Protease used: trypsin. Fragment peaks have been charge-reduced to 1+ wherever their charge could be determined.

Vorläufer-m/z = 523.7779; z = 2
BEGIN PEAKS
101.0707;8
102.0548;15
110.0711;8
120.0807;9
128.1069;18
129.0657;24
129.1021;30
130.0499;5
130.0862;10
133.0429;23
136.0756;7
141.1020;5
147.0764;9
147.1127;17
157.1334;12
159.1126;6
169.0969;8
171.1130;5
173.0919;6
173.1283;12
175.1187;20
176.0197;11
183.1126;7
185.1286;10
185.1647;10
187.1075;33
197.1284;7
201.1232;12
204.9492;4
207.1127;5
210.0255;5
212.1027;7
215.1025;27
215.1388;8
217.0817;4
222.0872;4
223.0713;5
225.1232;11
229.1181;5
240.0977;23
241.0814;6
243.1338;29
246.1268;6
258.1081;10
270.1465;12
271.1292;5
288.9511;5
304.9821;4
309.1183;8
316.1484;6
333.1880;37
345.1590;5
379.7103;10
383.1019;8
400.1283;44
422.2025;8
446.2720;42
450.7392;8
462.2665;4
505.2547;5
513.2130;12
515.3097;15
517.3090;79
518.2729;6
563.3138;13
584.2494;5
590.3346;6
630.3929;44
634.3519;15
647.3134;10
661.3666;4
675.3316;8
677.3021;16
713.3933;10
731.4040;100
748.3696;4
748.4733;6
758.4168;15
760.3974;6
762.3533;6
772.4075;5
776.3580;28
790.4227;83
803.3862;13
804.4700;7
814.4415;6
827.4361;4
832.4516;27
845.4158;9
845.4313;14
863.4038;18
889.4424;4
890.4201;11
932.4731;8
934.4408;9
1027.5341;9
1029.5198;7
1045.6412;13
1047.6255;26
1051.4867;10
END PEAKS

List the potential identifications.
DVTPATLSSR
Match confidence: very strong

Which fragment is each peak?
175.12  y1
187.11  a2
215.10  b2
316.15  b3
462.27  y4
563.31  y5
634.35  y6
713.39  y7-H2O
731.40  y7
814.44  y8-H2O
832.45  y8

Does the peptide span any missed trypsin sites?
No site was missed.

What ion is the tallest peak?
m/z 731.4040 = y7; the last 7 residues (PATLSSR), charge 1+.

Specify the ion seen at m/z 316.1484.
m/z 316.1484 is due to b3, that is, the first 3 residues (DVT), charge 1+.